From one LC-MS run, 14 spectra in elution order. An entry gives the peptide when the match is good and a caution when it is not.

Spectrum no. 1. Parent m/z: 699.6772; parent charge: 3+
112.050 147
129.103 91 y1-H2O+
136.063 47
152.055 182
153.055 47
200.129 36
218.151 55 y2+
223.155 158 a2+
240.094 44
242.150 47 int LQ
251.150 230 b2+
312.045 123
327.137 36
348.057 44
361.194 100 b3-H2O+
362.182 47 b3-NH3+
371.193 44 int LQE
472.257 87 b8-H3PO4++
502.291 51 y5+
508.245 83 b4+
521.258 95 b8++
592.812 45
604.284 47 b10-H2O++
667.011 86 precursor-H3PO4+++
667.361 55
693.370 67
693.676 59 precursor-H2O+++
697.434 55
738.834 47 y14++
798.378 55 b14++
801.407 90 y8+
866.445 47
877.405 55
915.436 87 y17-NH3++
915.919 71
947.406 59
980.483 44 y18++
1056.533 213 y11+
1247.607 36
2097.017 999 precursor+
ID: HLQEIPRS[+79.9663]PSASPDNGIAK (90%)

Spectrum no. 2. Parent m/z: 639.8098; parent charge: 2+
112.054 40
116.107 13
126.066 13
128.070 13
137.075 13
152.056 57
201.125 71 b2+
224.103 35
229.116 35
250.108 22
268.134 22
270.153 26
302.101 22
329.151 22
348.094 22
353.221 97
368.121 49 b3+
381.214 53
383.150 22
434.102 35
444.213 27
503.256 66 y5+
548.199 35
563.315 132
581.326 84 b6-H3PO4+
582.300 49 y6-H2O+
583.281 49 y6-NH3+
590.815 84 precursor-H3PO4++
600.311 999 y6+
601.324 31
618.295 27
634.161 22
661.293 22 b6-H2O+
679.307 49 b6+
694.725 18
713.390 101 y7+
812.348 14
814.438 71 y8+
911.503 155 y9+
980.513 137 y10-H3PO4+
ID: SLS[+79.9663]PTLPPSGSR (99%)

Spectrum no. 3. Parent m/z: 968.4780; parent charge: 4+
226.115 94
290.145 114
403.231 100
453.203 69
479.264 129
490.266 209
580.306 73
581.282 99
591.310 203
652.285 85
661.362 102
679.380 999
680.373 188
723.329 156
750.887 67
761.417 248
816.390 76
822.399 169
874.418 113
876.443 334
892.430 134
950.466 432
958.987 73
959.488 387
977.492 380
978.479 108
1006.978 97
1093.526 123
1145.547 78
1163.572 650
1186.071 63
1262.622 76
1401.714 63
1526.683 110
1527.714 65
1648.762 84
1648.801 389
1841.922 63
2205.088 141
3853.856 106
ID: no peptide assigned

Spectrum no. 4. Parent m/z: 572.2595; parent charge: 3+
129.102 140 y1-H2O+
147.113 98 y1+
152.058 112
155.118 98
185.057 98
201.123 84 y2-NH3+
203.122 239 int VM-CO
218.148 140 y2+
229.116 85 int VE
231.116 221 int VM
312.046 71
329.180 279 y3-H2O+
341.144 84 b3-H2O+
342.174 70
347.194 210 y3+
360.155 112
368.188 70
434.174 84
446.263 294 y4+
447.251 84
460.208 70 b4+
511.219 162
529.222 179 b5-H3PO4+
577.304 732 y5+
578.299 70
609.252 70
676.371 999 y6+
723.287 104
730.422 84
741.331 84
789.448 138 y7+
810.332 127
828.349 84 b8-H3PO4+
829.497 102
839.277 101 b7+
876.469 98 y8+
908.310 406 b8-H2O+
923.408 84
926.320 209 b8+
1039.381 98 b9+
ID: DDKTS[+79.9663]PDSIVMVEAK (95%)

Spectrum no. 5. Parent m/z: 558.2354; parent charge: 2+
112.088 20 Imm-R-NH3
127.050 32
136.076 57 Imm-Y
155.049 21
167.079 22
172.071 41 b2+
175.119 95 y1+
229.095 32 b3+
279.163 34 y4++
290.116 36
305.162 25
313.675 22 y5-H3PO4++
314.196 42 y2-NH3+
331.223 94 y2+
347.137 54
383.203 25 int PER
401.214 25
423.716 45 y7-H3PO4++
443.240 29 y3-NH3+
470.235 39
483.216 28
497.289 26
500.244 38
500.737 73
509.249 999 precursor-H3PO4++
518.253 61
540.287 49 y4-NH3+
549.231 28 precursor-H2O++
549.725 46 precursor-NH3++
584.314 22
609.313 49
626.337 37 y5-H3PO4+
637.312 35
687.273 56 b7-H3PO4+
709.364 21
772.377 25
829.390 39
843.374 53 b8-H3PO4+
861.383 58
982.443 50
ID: GNGYS[+79.9663]PERR (99%)

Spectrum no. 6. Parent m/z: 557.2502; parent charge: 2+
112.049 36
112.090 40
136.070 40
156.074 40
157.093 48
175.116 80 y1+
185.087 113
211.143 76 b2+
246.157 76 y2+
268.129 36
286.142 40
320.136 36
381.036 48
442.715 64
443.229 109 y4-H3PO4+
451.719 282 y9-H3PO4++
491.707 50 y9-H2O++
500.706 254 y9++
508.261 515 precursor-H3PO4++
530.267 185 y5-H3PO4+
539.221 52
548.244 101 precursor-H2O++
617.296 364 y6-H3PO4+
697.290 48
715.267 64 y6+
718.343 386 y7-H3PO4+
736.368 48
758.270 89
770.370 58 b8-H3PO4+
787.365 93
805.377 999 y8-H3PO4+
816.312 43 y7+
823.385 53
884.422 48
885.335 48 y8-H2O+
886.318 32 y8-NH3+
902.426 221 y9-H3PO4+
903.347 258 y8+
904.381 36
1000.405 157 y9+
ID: IPSTSSQS[+79.9663]AR (75%); else IPSTSS[+79.9663]QSAR (20%)

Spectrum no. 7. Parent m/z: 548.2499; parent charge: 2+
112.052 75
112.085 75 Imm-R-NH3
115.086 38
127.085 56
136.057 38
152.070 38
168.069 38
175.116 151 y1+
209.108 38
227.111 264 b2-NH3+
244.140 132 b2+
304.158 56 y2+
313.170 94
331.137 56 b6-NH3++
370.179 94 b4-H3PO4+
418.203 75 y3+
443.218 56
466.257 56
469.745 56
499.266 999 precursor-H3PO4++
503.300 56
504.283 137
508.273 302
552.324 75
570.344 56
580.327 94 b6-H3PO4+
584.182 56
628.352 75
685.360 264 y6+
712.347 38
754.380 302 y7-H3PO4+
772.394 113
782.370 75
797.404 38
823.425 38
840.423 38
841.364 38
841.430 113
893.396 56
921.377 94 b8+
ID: SRS[+79.9663]GPLNER (95%)

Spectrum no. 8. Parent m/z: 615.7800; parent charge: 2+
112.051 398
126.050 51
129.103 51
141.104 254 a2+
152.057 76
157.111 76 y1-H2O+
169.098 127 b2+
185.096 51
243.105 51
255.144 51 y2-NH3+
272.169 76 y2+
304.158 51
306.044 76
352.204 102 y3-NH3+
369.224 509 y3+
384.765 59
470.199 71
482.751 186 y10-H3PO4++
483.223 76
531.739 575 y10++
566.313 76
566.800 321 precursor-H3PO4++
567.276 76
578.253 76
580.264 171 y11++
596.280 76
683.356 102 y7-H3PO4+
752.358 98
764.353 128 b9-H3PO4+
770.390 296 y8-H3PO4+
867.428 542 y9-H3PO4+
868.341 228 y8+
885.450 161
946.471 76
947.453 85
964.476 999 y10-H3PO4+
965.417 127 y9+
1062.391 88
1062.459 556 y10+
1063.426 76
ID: APPPSS[+79.9663]TGSPPR (40%); else APPPSSTGS[+79.9663]PPR (25%); else APPPSST[+79.9663]GSPPR (20%); else APPPS[+79.9663]STGSPPR (10%)

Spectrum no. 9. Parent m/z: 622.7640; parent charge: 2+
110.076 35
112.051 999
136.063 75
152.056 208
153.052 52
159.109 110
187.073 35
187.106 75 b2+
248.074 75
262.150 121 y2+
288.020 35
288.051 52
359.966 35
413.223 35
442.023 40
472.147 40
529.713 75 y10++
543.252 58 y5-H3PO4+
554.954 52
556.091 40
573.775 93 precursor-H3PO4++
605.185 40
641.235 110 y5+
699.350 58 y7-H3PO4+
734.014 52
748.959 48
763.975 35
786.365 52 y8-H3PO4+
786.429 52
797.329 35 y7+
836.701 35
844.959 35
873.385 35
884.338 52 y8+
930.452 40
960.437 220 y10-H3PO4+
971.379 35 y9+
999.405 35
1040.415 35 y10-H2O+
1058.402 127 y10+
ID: SVSSSGVS[+79.9663]PDSR (99%)

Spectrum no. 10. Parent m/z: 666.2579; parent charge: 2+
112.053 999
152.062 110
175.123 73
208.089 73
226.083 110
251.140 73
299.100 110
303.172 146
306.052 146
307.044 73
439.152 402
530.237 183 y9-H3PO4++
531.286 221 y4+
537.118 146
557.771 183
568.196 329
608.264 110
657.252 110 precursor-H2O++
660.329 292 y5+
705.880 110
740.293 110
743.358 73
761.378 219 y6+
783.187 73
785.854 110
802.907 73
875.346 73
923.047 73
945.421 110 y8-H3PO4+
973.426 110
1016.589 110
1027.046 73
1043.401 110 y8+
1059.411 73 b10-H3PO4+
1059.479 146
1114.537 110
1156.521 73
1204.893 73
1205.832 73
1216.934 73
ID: SSNS[+79.9663]DTEDLQR (98%)

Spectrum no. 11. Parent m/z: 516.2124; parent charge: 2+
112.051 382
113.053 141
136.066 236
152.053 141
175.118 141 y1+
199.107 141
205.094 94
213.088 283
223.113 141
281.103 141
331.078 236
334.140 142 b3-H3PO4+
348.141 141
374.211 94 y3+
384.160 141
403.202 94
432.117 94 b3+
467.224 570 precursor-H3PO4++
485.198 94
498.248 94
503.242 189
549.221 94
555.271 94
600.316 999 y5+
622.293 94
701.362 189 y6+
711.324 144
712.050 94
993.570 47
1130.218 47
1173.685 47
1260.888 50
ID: S[+79.9663]YTPEQAR (95%)

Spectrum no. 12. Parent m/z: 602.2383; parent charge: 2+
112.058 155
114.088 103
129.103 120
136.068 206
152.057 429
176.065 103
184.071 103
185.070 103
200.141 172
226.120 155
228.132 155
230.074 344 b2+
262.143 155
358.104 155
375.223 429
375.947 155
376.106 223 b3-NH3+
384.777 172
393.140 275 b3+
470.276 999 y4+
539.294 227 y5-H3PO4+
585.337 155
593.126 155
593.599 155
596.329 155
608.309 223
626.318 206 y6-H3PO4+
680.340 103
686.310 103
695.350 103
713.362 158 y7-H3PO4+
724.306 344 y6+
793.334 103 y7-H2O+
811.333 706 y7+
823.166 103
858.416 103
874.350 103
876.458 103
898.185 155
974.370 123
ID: NDYSSS[+79.9663]PPTR (95%)

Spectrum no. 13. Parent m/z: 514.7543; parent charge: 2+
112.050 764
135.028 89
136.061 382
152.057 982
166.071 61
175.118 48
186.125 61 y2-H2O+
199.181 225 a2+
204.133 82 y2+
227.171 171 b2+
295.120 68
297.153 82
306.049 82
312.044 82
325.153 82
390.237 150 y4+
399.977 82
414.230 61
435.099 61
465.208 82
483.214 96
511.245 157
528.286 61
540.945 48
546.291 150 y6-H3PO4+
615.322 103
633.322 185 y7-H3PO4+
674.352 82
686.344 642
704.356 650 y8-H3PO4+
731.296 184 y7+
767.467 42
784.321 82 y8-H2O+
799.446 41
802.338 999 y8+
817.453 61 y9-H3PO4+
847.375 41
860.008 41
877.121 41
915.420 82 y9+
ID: LLASS[+79.9663]SSVGK (45%); else LLASSS[+79.9663]SVGK (45%); else LLASSSS[+79.9663]VGK (5%); else LLAS[+79.9663]SSSVGK (5%)

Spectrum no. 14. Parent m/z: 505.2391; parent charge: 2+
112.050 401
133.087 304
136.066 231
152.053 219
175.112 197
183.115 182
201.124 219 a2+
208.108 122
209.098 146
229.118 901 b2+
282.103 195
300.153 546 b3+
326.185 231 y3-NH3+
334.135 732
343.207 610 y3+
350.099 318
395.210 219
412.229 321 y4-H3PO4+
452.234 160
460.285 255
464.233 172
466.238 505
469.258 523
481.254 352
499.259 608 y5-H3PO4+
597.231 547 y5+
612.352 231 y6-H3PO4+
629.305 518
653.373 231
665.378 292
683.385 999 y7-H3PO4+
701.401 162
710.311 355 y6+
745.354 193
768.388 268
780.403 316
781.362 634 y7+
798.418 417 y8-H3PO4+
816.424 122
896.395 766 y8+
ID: IDALSS[+79.9663]PAR (98%)

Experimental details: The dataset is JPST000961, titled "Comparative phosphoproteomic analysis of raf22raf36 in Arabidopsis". The sample was taken from Arabidopsis thaliana. The study examines how the Raf-like kinases Raf36 and Raf22, which act downstream of SnRK2 kinases, shape abscisic acid (ABA) signalling in Arabidopsis. Phosphoproteomes of wild-type and raf22raf36-1 double mutant plants were compared to find proteins phosphorylated downstream of these kinases. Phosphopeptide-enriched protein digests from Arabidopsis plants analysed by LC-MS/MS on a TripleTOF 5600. The enzyme used for digestion was trypsin. The mass spectrometer used for acquisition was TripleTOF 5600.